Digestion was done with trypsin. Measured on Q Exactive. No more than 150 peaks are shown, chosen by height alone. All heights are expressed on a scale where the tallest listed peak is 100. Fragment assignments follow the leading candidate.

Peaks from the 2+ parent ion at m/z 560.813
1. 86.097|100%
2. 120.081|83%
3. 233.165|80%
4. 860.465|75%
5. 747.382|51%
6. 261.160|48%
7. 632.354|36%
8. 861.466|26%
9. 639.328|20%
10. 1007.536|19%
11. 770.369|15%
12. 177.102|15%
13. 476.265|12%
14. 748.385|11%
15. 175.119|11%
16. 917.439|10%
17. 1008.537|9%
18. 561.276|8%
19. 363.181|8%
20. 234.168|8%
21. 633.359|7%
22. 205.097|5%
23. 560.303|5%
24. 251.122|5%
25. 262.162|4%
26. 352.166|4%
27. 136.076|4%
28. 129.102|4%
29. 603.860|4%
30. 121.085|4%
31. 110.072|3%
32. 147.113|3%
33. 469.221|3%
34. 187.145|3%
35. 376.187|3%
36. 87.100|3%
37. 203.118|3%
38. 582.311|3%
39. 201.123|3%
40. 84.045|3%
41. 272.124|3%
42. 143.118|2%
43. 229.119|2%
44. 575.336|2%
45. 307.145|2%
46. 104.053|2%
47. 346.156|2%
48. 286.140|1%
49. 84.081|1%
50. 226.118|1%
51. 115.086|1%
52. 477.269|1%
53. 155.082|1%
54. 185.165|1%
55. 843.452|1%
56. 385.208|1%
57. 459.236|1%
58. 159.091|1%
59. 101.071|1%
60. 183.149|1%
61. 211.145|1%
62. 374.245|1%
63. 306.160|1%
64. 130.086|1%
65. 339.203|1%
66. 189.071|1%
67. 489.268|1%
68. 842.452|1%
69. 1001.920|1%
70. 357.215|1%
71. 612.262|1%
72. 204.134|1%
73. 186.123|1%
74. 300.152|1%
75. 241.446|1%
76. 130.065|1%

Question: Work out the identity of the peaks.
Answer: y1 (175.12), y2 (306.16), y3 (363.18), y4 (476.27), y5 (575.34), y6 (632.35), y7 (747.38), y8 (860.47), y9 (1007.54), b2 (261.16), b3 (374.25), b4 (489.27), y3-NH3 (346.16), y4-NH3 (459.24), y8-H2O (842.45), a2 (233.17), GM internal (189.07), LD-CO internal (201.12), LD internal (229.12), DGV internal (272.12), LDG internal (286.14), FLD internal (376.19), LDGV internal (385.21), immonium L/I (86.10), immonium M (104.05), immonium F (120.08), immonium L/I 13C (87.10), immonium F 13C (121.09), a2 13C (234.17), b2 13C (262.16), y4 13C (477.27), y6 13C (633.36), y7 13C (748.39), y8 13C (861.47), y9 13C (1008.54)

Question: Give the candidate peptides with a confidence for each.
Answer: IFLDGVLGMR
Confidence: firm
Likely also present: GFFMGLYMR/2 at m/z 561.27, with b2 (205.10), b3 (352.17), y3 (469.22), y4 (582.31), y5 (639.33), y6 (770.37), y7 (917.44)